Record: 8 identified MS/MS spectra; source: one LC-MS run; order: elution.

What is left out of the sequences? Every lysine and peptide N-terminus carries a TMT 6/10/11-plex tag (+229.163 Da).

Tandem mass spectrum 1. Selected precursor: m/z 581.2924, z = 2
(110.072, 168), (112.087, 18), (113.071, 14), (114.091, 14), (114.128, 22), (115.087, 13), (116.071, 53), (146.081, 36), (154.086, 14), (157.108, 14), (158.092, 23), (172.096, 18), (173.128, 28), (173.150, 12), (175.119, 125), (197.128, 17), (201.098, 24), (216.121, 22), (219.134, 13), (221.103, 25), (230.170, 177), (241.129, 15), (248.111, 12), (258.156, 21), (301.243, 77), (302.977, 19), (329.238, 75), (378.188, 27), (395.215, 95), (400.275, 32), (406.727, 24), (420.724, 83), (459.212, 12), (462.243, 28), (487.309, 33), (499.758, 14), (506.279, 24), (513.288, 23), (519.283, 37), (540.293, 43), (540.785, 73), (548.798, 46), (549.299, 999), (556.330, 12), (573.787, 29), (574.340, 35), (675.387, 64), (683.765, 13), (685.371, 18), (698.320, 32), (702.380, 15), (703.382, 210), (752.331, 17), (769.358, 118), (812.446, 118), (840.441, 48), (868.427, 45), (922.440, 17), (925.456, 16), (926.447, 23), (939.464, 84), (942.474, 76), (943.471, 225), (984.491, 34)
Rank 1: VASSEHM[+15.9949]R
Estimated confidence: very strong
Ions assigned:
| m/z | ion |
|---|---|
| 110.072 | imm H |
| 112.087 | imm R-NH3 |
| 157.108 | y1-H2O |
| 158.092 | y1-NH3 |
| 175.119 | y1 |
| 230.170 | cleaved tag |
| 258.156 | y2-CH4SO |
| 301.243 | a1 |
| 329.238 | b1 |
| 395.215 | y3-CH4SO |
| 400.275 | b2 |
| 420.724 | b6^2 |
| 459.212 | y3 |
| 487.309 | b3 |
| 549.299 | parent-CH4SO^2 |
| 556.330 | b4-H2O |
| 574.340 | b4 |
| 675.387 | a5 |
| 685.371 | b5-H2O |
| 698.320 | y6-CH4SO |
| 703.382 | b5 |
| 769.358 | y7-CH4SO |
| 812.446 | a6 |
| 840.441 | b6 |

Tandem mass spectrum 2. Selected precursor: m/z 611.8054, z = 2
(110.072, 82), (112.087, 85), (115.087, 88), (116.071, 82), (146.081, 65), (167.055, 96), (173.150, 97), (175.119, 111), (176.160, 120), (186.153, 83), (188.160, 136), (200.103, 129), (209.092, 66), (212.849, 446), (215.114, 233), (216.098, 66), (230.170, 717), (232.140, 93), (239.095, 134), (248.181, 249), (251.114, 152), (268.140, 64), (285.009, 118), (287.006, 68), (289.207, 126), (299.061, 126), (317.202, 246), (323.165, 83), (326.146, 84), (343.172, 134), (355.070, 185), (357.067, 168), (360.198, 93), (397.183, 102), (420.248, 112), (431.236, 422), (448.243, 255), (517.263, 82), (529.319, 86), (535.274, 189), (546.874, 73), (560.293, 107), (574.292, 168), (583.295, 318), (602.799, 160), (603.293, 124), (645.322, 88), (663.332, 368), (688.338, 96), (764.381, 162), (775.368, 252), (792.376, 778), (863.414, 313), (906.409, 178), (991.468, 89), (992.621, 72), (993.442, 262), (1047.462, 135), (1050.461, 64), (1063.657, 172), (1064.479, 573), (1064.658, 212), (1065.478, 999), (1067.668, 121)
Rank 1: SMSQEAQRG
Estimated confidence: very strong
Ions assigned:
| m/z | ion |
|---|---|
| 112.087 | imm R-NH3 |
| 215.114 | y2-NH3 |
| 230.170 | cleaved tag |
| 232.140 | y2 |
| 289.207 | a1 |
| 317.202 | b1 |
| 343.172 | y3-NH3 |
| 360.198 | y3 |
| 420.248 | a2 |
| 431.236 | y4 |
| 448.243 | b2 |
| 517.263 | b3-H2O |
| 535.274 | b3 |
| 574.292 | b8^2 |
| 602.799 | parent-H2O^2 |
| 603.293 | parent-NH3^2 |
| 645.322 | b4-H2O |
| 663.332 | b4 |
| 688.338 | y6 |
| 764.381 | a5 |
| 775.368 | y7 |
| 792.376 | b5 |
| 863.414 | b6 |
| 906.409 | y8 |
| 991.468 | b7 |

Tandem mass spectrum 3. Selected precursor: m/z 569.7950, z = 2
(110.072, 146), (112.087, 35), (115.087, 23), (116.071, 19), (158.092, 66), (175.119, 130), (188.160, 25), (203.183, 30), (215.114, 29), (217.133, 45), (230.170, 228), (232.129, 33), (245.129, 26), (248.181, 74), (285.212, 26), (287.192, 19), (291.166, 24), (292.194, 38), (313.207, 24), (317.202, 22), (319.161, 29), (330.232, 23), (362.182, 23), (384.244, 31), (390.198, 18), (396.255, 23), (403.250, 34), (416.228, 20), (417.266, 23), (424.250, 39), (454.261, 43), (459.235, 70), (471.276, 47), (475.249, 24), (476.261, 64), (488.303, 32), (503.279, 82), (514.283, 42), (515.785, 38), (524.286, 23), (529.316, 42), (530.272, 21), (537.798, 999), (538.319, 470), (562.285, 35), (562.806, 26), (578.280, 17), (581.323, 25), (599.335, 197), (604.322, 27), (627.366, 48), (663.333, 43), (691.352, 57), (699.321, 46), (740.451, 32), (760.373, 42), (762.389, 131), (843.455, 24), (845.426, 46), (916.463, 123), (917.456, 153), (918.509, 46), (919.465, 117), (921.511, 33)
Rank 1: M[+15.9949]ASQPFGR
Estimated confidence: strong
Ions assigned:
| m/z | ion |
|---|---|
| 112.087 | imm R-NH3 |
| 158.092 | y1-NH3 |
| 175.119 | y1 |
| 215.114 | y2-NH3 |
| 230.170 | cleaved tag |
| 362.182 | y3-NH3 |
| 384.244 | b2-CH4SO |
| 459.235 | y4-NH3 |
| 471.276 | b3-CH4SO |
| 476.261 | y4 |
| 537.798 | parent-CH4SO^2 |
| 599.335 | b4-CH4SO |
| 604.322 | y5 |
| 663.333 | b4 |
| 691.352 | y6 |
| 762.389 | y7 |
| 843.455 | b6-CH4SO |

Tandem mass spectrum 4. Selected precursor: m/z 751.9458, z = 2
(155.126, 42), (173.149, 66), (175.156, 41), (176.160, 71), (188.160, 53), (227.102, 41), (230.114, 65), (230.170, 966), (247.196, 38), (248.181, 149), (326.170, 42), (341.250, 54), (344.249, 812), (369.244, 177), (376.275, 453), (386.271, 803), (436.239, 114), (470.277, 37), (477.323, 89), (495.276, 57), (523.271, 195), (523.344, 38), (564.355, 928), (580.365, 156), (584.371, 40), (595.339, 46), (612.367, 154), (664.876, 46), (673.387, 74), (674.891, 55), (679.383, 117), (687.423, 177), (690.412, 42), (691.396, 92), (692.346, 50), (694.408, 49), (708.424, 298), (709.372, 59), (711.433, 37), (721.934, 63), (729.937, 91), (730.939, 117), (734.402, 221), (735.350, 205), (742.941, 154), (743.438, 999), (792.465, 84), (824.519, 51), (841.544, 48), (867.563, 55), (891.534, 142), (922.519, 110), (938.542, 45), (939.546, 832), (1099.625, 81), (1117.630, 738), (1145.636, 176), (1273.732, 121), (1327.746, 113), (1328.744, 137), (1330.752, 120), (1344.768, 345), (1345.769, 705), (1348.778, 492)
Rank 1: RPEVLDSTK
Estimated confidence: very strong
Ions assigned:
| m/z | ion |
|---|---|
| 227.102 | internal PE |
| 230.170 | cleaved tag |
| 326.170 | internal PEV |
| 376.275 | y1 |
| 386.271 | b1 |
| 470.277 | b6^2 |
| 477.323 | y2 |
| 564.355 | y3 |
| 584.371 | a3 |
| 595.339 | b3-NH3 |
| 612.367 | b3 |
| 679.383 | y4 |
| 694.408 | b4-NH3 |
| 711.433 | b4 |
| 742.941 | parent-H2O^2 |
| 743.438 | parent-NH3^2 |
| 792.465 | y5 |
| 824.519 | b5 |
| 891.534 | y6 |
| 922.519 | b6-NH3 |
| 939.546 | b6 |
| 1099.625 | y8-H2O |
| 1117.630 | y8 |

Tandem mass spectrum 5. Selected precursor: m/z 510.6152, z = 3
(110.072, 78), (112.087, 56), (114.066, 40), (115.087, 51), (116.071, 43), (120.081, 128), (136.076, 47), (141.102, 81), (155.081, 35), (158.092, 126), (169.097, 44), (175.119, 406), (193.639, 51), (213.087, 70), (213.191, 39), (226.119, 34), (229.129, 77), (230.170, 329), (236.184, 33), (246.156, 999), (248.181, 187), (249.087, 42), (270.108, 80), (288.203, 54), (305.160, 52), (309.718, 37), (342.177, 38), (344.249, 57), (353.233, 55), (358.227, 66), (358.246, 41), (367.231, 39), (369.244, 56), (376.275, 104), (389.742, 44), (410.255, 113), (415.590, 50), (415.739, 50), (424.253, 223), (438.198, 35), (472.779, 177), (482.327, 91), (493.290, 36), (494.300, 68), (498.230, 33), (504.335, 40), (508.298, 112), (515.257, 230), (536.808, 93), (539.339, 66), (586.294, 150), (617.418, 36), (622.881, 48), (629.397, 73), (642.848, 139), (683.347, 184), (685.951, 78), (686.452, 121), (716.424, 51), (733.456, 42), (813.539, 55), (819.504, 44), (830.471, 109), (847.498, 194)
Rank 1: RIFSNPAGPDAR
Estimated confidence: very strong
Ions assigned:
| m/z | ion |
|---|---|
| 112.087 | imm R-NH3 |
| 120.081 | imm F |
| 141.102 | internal PA-CO |
| 155.081 | internal GP |
| 158.092 | y1-NH3 |
| 169.097 | internal PA |
| 175.119 | y1 |
| 193.639 | b1^2 |
| 213.087 | internal PD |
| 226.119 | internal PAG |
| 229.129 | y2-NH3 |
| 230.170 | cleaved tag |
| 246.156 | y2 |
| 270.108 | internal GPD |
| 342.177 | y7^2 |
| 358.227 | b4-H2O^2 |
| 367.231 | b4^2 |
| 415.739 | b5-NH3^2 |
| 424.253 | b5^2 |
| 438.198 | internal PAGPD |
| 472.779 | b6^2 |
| 482.327 | b2-NH3 |
| 498.230 | y5-NH3 |
| 508.298 | b7^2 |
| 515.257 | y5 |
| 536.808 | b8^2 |
| 586.294 | y6 |
| 629.397 | b3-NH3 |
| 642.848 | b10^2 |
| 683.347 | y7 |
| 716.424 | b4-NH3 |
| 733.456 | b4 |
| 819.504 | a5 |
| 830.471 | b5-NH3 |
| 847.498 | b5 |

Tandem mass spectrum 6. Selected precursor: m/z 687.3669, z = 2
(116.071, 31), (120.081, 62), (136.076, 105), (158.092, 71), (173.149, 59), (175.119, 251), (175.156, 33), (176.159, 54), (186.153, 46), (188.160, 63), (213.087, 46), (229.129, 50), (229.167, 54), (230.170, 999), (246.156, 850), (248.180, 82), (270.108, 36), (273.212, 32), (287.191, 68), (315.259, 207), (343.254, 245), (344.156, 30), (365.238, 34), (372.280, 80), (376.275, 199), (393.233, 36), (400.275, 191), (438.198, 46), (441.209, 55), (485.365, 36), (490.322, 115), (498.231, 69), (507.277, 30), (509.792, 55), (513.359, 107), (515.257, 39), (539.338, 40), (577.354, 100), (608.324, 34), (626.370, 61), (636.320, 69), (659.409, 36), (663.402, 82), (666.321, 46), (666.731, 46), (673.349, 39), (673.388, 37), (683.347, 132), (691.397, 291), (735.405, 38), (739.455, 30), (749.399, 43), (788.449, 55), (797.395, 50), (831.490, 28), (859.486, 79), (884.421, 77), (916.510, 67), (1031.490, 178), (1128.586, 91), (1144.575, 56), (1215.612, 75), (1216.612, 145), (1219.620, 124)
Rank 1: IFSNPAGPDAR
Estimated confidence: very strong
Ions assigned:
| m/z | ion |
|---|---|
| 120.081 | imm F |
| 158.092 | y1-NH3 |
| 175.119 | y1 |
| 213.087 | internal PD |
| 229.129 | y2-NH3 |
| 230.170 | cleaved tag |
| 246.156 | y2 |
| 270.108 | internal GPD |
| 315.259 | a1 |
| 343.254 | b1 |
| 344.156 | y3-NH3 |
| 438.198 | internal PAGPD |
| 441.209 | y4-NH3 |
| 490.322 | b2 |
| 498.231 | y5-NH3 |
| 515.257 | y5 |
| 577.354 | b3 |
| 663.402 | a4 |
| 666.321 | y7-NH3 |
| 673.388 | b4-H2O |
| 683.347 | y7 |
| 691.397 | b4 |
| 788.449 | b5 |
| 797.395 | y8 |
| 831.490 | a6 |
| 859.486 | b6 |
| 884.421 | y9 |
| 916.510 | b7 |
| 1031.490 | y10 |
| 1128.586 | b9 |

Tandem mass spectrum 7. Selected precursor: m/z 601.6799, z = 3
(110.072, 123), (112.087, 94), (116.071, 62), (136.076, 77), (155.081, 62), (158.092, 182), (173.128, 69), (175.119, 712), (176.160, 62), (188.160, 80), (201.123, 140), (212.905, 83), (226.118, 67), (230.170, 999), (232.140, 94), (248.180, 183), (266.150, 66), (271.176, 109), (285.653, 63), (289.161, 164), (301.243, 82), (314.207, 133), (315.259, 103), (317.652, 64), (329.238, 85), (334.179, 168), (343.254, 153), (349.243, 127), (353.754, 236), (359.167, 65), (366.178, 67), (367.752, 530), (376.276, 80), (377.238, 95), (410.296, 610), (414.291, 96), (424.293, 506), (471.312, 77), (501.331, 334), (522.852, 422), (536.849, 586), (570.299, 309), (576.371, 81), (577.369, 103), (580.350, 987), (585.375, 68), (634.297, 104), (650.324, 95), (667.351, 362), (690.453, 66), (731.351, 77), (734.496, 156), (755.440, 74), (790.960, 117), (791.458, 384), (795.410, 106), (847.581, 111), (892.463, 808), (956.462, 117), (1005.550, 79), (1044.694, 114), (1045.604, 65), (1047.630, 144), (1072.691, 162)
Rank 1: FKIPGAPPASM[+15.9949]GR
Estimated confidence: very strong
Ions assigned:
| m/z | ion |
|---|---|
| 112.087 | imm R-NH3 |
| 158.092 | y1-NH3 |
| 175.119 | y1 |
| 226.118 | internal PGA |
| 230.170 | cleaved tag |
| 232.140 | y2 |
| 266.150 | internal APP |
| 285.653 | y6-CH4SO^2 |
| 317.652 | y6^2 |
| 334.179 | y7-CH4SO^2 |
| 349.243 | a1 |
| 366.178 | y7^2 |
| 367.752 | b2^2 |
| 377.238 | b1 |
| 424.293 | b3^2 |
| 501.331 | b5^2 |
| 536.849 | b6^2 |
| 570.299 | y6-CH4SO |
| 576.371 | b7-H2O^2 |
| 580.350 | parent-CH4SO^3 |
| 585.375 | b7^2 |
| 634.297 | y6 |
| 667.351 | y7-CH4SO |
| 731.351 | y7 |
| 734.496 | b2 |
| 795.410 | y9-CH4SO |
| 847.581 | b3 |
| 892.463 | y10-CH4SO |
| 956.462 | y10 |
| 1005.550 | y11-CH4SO |
| 1044.694 | a6 |
| 1072.691 | b6 |

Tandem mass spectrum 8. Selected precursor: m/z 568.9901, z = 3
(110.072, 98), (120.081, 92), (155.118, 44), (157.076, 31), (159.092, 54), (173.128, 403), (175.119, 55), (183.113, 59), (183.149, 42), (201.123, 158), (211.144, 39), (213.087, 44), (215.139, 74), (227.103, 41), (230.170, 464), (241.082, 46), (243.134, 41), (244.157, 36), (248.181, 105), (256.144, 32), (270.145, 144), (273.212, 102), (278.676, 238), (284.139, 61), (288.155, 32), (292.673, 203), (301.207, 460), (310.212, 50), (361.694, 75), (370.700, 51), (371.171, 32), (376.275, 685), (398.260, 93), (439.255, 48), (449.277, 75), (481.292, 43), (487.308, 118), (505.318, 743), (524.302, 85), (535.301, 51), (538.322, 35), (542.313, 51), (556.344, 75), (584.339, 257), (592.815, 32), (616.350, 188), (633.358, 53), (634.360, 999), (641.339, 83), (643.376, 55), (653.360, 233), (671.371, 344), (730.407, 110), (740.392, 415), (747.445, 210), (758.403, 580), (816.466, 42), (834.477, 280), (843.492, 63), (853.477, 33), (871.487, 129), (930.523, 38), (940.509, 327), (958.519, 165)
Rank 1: APWSSLSIEEK
Estimated confidence: very strong
Ions assigned:
| m/z | ion |
|---|---|
| 159.092 | imm W |
| 173.128 | internal SL-CO |
| 183.113 | internal SL-H2O |
| 201.123 | internal SL |
| 215.139 | internal IE-CO |
| 230.170 | cleaved tag |
| 243.134 | internal IE |
| 244.157 | y2-H2O^2 |
| 256.144 | internal PW-CO |
| 270.145 | internal SSL-H2O |
| 273.212 | a1 |
| 284.139 | internal PW |
| 288.155 | internal SSL |
| 301.207 | b1 |
| 371.171 | internal PWS |
| 376.275 | y1 |
| 398.260 | b2 |
| 487.308 | y2-H2O |
| 505.318 | y2 |
| 556.344 | a3 |
| 584.339 | b3 |
| 616.350 | y3-H2O |
| 634.360 | y3 |
| 643.376 | a4 |
| 653.360 | b4-H2O |
| 671.371 | b4 |
| 730.407 | a5 |
| 740.392 | b5-H2O |
| 747.445 | y4 |
| 758.403 | b5 |
| 816.466 | y5-H2O |
| 834.477 | y5 |
| 843.492 | a6 |
| 853.477 | b6-H2O |
| 871.487 | b6 |
| 930.523 | a7 |
| 940.509 | b7-H2O |
| 958.519 | b7 |

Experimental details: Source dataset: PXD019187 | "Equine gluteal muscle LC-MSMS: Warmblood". Sample source (organism): Equus caballus. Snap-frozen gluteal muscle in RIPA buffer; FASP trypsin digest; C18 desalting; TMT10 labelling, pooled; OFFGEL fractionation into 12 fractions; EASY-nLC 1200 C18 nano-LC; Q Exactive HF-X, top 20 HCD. Recorded for this sample: strain: Warmblood; material: gluteus medius muscle; mixed groups: myofibrillar myopathy and control horses in one TMT10 set; extract: RIPA buffer protein extract, tryptic peptides. Digestion: trypsin.